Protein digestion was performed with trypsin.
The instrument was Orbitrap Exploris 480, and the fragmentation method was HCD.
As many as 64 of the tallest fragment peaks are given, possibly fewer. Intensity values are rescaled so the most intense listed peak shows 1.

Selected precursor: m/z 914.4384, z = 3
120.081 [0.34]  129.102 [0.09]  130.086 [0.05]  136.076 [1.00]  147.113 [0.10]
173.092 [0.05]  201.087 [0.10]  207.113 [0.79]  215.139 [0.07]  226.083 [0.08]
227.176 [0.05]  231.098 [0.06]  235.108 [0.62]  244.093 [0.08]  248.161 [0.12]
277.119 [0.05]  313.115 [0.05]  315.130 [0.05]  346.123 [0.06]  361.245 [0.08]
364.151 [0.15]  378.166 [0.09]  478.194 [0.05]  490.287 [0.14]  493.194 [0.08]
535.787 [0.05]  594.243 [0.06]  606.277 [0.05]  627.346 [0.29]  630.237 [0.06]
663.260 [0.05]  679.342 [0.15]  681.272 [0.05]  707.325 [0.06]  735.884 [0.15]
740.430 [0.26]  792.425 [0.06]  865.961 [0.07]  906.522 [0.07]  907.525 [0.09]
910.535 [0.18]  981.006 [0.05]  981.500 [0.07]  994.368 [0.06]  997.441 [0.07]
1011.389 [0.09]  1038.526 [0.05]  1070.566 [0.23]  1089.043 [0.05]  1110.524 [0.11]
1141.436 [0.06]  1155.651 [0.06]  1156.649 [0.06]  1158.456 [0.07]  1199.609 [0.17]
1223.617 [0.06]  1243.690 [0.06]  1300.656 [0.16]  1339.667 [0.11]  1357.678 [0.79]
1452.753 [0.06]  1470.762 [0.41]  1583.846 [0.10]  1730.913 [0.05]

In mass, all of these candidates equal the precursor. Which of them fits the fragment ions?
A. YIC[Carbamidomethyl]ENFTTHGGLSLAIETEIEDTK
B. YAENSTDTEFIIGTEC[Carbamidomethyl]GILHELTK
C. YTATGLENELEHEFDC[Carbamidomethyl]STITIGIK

YAENSTDTEFIIGTEC[Carbamidomethyl]GILHELTK (B). Matched b and y ion counts: 2 for A, 27 for B and 1 for C.

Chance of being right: 99%
Fragment ions: 136.076 -> imm(Y), 1357.678 -> y12+, 207.113 -> a2+, 235.108 -> b2+, 1470.762 -> y13+, 120.081 -> imm(F), 627.346 -> y5+, 740.430 -> y6+, 1070.566 -> y9+, 910.535 -> y8+, 1199.609 -> y10+, 1300.656 -> y11+, 679.342 -> y12++, 364.151 -> b3+, 735.884 -> y13++, 490.287 -> y4+, 248.161 -> y2+, 1339.667 -> y12-H2O+, 1583.846 -> y14+, 147.113 -> y1+, 201.087 -> internal AE, 378.166 -> internal TEF, 1011.389 -> b9+, 129.102 -> y1-H2O+, 226.083 -> internal EN-H2O, 361.245 -> y3+, 493.194 -> internal DTEF, 244.093 -> internal EN, 865.961 -> y15++, 215.139 -> internal LT, 1158.456 -> b10+, 981.500 -> y17++ 13C, 1141.436 -> b10-NH3+, 994.368 -> b9-NH3+, 231.098 -> internal TE, 792.425 -> y14++, 346.123 -> internal DTE, 1452.753 -> y13-H2O+, 227.176 -> internal II, 478.194 -> b4+, 173.092 -> internal AE-CO, 315.130 -> internal AEN, 130.086 -> y1-NH3+, 981.006 -> y17++, 1730.913 -> y15+, 1038.526 -> y18++, 277.119 -> internal EF, 535.787 -> y9++, 1089.043 -> y19++